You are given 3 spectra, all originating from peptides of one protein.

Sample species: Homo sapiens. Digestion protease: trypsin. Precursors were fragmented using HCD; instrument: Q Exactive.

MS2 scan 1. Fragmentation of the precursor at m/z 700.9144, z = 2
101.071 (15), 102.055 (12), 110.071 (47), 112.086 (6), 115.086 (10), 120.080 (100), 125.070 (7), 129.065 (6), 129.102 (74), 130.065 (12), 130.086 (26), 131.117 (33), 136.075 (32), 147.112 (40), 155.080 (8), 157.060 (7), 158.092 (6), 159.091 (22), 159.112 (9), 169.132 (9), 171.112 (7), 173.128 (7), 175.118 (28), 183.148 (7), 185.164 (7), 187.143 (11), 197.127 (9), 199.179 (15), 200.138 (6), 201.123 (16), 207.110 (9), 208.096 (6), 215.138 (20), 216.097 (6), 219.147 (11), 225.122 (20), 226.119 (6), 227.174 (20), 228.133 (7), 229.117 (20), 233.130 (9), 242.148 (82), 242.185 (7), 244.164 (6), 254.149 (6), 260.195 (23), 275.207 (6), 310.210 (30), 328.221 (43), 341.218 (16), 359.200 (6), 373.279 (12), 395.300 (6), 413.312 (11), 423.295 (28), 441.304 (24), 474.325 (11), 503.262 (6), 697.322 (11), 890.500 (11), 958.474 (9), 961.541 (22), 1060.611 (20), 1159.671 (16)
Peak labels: Q immonium 101.071, y1-H2O 129.102, y1-NH3 130.086, y1 147.112, W immonium 159.091, b2-NH3 225.122, b2 242.148, y2 275.207, b3 341.218, y7 890.500, y8 961.541, y9 1060.611, y10 1159.671
Candidate: LQVVASQWTLKK - firm

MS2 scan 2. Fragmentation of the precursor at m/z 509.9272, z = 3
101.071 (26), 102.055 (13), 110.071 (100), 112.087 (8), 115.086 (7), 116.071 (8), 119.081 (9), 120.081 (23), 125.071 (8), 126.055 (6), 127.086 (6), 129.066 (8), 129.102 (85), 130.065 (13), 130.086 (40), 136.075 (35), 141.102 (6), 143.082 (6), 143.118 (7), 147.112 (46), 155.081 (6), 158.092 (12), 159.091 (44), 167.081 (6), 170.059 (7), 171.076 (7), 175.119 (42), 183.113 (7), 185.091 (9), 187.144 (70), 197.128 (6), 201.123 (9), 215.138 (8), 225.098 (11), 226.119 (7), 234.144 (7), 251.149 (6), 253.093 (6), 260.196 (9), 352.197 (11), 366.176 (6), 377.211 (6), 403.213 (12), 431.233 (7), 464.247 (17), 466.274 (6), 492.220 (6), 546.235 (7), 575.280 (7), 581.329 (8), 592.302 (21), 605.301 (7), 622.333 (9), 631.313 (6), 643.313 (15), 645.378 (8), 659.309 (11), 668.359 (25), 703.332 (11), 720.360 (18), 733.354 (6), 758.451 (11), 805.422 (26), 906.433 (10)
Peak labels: Q immonium 101.071, H immonium 110.071, R-NH3 immonium 112.087, b2-H2O^2 120.081, y1-NH3 158.092, W immonium 159.091, y1 175.119, int DHL 366.176, y3 377.211, y4 464.247, b4-NH3 492.220, y5-NH3 575.280, y5 592.302, b5-NH3 605.301, b5 622.333, y6-NH3 703.332, y6 720.360, y7 906.433
Candidate: KQDHLWQQSTTR - firm

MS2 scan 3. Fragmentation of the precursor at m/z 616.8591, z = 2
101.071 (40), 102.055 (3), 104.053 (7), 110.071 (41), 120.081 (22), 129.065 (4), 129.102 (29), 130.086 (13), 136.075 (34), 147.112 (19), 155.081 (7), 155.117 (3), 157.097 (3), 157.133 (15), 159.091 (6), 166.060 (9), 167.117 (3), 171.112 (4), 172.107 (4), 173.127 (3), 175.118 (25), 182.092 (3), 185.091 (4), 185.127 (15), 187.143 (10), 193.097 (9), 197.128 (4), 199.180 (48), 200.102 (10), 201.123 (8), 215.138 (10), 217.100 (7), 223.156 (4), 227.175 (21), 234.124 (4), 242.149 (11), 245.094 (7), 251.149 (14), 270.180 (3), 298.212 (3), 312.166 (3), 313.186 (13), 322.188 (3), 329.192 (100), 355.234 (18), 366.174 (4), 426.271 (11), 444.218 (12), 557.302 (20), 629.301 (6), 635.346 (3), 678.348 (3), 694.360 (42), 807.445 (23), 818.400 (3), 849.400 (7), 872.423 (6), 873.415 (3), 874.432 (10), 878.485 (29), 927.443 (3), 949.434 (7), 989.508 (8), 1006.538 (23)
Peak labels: Q immonium 101.071, H immonium 110.071, int GP 155.081, int AL-CO 157.133, int QA-CO 172.107, y1 175.118, int AL 185.127, a2 199.180, int QA 200.102, int LH-CO 223.156, b2 227.175, int LQ 242.149, int LH 251.149, y3-NH3 312.166, int LQA 313.186, int ALH 322.188, y3 329.192, b3 355.234, int HID 366.174, b4 426.271, y4 444.218, y5 557.302, y6 694.360, y7 807.445, y8 878.485, y9-NH3 989.508, y9 1006.538
Candidate: LLQALHIDGPR - firm

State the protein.
Midasin (MDN1, Q9NU22).